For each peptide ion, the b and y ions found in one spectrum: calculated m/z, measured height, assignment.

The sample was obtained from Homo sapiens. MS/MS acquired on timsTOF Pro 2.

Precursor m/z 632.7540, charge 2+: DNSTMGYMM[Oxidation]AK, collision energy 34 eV
218.150/0.39 [y2]
230.077/0.36 [b2]
317.109/0.29 [b3]
365.185/0.45 [y3]
496.226/0.59 [y4]
659.289/0.21 [y5]
716.311/0.55 [y6]
769.282/0.17 [b7]
847.351/1.00 [y7]
948.399/0.22 [y8]
1035.431/0.35 [y9]

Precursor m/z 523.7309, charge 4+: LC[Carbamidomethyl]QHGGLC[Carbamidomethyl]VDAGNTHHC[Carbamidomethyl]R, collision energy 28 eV
335.150/0.64 [y2]
472.209/1.00 [y3]
534.225/0.77 [y9++]
606.268/0.58 [b11++]
609.267/0.49 [y4]
653.282/0.52 [b6]
710.315/0.38 [y5]
766.366/0.95 [b7]

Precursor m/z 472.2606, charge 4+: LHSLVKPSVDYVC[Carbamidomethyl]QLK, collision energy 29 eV
251.150/0.37 [b2]
260.197/0.40 [y2]
338.182/0.44 [b3]
451.266/0.33 [b4]
538.809/1.00 [b10++]
548.286/0.95 [y4]
550.335/0.53 [b5]
647.354/0.33 [y5]
718.384/0.23 [y12++]
810.418/0.26 [y6]
1076.610/0.15 [b10]

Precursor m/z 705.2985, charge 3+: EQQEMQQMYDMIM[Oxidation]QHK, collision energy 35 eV
258.108/0.49 [b2]
336.679/0.90 [y5++]
386.167/0.67 [b3]
412.230/0.64 [y3]
459.712/0.51 [y7++]
515.210/0.78 [b4]
559.266/0.46 [y4]
606.764/0.93 [y9++]
646.250/0.43 [b5]
670.793/0.47 [y10++]
734.823/0.46 [y11++]
774.309/1.00 [b6]
800.343/0.57 [y12++]
803.390/0.85 [y6]
864.864/0.54 [y13++]
902.367/0.43 [b7]
918.417/0.42 [y7]
928.894/0.36 [y14++]
1081.480/0.51 [y8]
1212.521/0.52 [y9]

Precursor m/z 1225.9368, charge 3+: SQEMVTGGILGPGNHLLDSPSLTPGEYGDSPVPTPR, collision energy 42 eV
470.272/0.69 [y4]
476.181/0.92 [b4]
575.249/0.25 [b5]
666.393/0.45 [y6]
686.331/0.99 [y13++]
852.941/0.44 [b17++]
885.439/0.28 [y17++]
903.424/0.59 [b9]
925.474/0.85 [y9]
953.970/0.70 [b19++]
1073.530/0.24 [b11]
1102.554/0.45 [b22++]
1153.078/0.56 [b23++]
1227.604/1.00 [b13]
1294.637/0.45 [b26++]
1330.651/0.55 [y26++]
1371.654/0.35 [y13]
1472.702/0.12 [y14]

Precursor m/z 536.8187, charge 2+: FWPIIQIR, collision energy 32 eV
334.155/0.14 [b2]
416.262/0.42 [y3]
529.346/0.82 [y4]
642.430/0.40 [y5]
739.482/1.00 [y6]

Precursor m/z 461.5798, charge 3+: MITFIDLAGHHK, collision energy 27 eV
245.132/0.74 [b2]
478.252/0.44 [y4]
493.248/0.39 [b4]
519.280/1.00 [y9++]
549.289/0.43 [y5]
569.804/0.82 [y10++]
626.346/0.38 [y11++]
662.373/0.81 [y6]
721.359/0.58 [b6]
777.400/0.37 [y7]
834.443/0.58 [b7]
890.484/0.42 [y8]
1037.553/0.37 [y9]
1138.600/0.25 [y10]

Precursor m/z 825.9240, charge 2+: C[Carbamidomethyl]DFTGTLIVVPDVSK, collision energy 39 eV
276.065/0.67 [b2]
423.133/0.60 [b3]
448.240/0.43 [y4]
524.181/0.60 [b4]
545.293/0.89 [y5]
581.202/0.42 [b5]
644.361/0.53 [y6]
682.250/0.39 [b6]
743.430/0.46 [y7]
795.334/0.51 [b7]
856.514/1.00 [y8]
908.418/0.39 [b8]
969.598/0.52 [y9]
1007.487/0.42 [b9]
1070.646/0.48 [y10]
1106.555/0.35 [b10]
1127.667/0.66 [y11]
1228.715/0.38 [y12]

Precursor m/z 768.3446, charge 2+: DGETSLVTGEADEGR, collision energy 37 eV
232.140/0.83 [y2]
302.098/0.71 [b3]
403.146/0.53 [b4]
476.210/0.80 [y4]
490.178/0.55 [b5]
547.247/0.38 [y5]
603.262/0.55 [b6]
676.290/0.34 [y6]
702.330/1.00 [b7]
733.311/0.66 [y7]
803.378/0.34 [b8]
834.359/0.80 [y8]
933.427/0.67 [y9]
989.442/0.42 [b10]
1046.511/0.36 [y10]
1133.543/0.29 [y11]
1175.506/0.39 [b12]
1234.591/0.38 [y12]